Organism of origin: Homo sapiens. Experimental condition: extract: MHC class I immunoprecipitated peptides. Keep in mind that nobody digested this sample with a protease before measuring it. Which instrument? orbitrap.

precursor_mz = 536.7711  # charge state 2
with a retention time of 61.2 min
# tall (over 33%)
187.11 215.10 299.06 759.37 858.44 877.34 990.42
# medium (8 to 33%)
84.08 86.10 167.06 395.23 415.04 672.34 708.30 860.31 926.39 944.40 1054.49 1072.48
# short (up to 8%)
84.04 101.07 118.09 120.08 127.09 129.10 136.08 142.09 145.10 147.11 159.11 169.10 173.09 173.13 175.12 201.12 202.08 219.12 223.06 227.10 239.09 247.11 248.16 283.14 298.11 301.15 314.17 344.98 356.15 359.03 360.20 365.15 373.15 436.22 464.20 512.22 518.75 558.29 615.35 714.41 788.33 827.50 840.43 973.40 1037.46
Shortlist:
* DVVSNYFTK, 99%
Elemental formula: C49H73N11O16
Calculated mass: 1071.5237 Da
Cleavages seen: 7 of 8
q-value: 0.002
Precursor neutral mass: 1071.528 Da
Order not shown by the fragments: D1-V2
Marked peaks: 84.08: imm. K-NH3, 120.08: imm. F, 129.10: y1-H2O, 136.08: imm. Y, 147.11: y1, 187.11: a2, 202.08: internal SN, 215.10: b2, 248.16: y2, 283.14: internal VSN-H2O, 301.15: internal VSN, 314.17: b3, 365.15: internal SNY, 395.23: y3, 512.22: internal SNYF, 558.29: y4, 672.34: y5, 759.37: y6, 840.43: y7-H2O, 858.44: y7